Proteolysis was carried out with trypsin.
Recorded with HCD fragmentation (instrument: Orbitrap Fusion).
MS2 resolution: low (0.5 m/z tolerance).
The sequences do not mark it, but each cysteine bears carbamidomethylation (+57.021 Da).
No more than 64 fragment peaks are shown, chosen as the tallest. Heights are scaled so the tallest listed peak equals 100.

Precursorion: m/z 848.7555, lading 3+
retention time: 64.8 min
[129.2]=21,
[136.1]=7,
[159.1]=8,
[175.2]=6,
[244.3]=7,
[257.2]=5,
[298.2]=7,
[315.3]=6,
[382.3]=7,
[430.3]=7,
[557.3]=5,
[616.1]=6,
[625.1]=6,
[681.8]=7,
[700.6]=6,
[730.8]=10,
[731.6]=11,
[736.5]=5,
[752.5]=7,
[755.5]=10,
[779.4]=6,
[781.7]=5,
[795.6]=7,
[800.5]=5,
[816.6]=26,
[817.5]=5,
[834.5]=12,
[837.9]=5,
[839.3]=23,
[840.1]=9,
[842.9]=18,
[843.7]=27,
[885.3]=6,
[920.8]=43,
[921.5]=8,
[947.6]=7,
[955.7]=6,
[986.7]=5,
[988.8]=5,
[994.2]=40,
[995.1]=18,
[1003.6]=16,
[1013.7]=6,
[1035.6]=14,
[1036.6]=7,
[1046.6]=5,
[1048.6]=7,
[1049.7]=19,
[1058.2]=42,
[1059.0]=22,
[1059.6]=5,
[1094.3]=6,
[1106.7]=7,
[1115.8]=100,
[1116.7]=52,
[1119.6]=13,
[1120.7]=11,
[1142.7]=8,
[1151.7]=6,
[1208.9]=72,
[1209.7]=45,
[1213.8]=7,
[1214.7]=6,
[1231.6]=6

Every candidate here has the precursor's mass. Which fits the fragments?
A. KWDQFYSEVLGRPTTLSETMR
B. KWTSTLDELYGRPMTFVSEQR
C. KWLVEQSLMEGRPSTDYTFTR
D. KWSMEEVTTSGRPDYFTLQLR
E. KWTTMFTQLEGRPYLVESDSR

Selected: A, KWDQFYSEVLGRPTTLSETMR. Tally of matched b and y ions: 19 for A, 7 for B, 6 for C, 4 for D and 5 for E.

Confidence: 99%
Ions assigned:
- y19^2, 1115.8
- y20^2, 1208.9
- y16^2, 920.8
- y18^2, 1058.2
- y17^2, 994.2
- y15^2, 839.3
- parent-H2O^3, 842.9
- y9, 1035.6
- y13^2, 730.8
- b12^2, 755.5
- immonium W, 159.1
- immonium Y, 136.1
- b3, 430.3
- y9 13C, 1036.6
- b2-NH3, 298.2
- y1, 175.2
- y11^2, 625.1
- b2, 315.3
- y6, 736.5